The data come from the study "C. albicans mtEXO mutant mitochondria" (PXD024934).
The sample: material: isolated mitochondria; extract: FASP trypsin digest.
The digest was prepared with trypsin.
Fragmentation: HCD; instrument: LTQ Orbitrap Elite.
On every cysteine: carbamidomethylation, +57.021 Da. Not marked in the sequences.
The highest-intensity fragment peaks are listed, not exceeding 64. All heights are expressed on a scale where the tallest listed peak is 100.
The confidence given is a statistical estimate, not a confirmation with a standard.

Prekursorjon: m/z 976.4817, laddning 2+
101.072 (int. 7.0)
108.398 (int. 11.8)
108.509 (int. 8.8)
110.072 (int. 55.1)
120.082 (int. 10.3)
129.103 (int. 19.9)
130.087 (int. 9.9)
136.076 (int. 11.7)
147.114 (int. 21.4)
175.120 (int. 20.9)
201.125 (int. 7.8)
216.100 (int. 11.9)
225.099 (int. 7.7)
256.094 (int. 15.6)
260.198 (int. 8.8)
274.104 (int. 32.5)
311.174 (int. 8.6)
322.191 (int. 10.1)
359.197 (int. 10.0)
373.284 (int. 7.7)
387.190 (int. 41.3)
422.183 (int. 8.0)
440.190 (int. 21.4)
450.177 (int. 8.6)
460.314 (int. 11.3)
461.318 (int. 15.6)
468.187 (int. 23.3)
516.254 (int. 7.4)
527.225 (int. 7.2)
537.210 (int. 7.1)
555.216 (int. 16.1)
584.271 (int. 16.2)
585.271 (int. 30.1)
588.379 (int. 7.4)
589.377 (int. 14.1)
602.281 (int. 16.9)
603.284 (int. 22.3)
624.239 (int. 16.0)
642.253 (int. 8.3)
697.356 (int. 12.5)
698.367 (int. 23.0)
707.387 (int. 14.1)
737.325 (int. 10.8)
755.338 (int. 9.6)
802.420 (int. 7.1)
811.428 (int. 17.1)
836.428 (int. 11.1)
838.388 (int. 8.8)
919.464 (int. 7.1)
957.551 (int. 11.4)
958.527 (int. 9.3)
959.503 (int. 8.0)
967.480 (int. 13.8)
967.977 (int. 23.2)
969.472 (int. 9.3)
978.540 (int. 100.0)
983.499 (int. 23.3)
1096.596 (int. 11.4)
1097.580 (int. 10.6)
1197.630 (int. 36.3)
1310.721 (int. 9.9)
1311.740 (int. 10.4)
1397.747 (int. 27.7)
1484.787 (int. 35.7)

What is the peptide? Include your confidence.
DGGTHSSITLFEQQLYR (0.99)

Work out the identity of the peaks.
ion	m/z
y(1)	175.120
y(5)	707.387
y(6)	836.428
y(7)	983.499
y(8)	1096.596
y(9)	1197.630
y(10)	1310.721
y(11)	1397.747
y(12)	1484.787
y(13)^2	811.428
b(5)	468.187
b(6)	555.216
b(7)	642.253
b(8)	755.338
b(10)	969.472
y(13)-H2O^2	802.420
b(5)-H2O	450.177
b(6)-H2O	537.210
b(7)-H2O	624.239
b(8)-H2O	737.325
a(5)	440.190
a(6)	527.225
prec-H2O^2	967.480
prec-NH3^2	967.977
SI internal	201.125
GGT internal	216.100
HS internal	225.099
Q immonium	101.072
H immonium	110.072
F immonium	120.082
Y immonium	136.076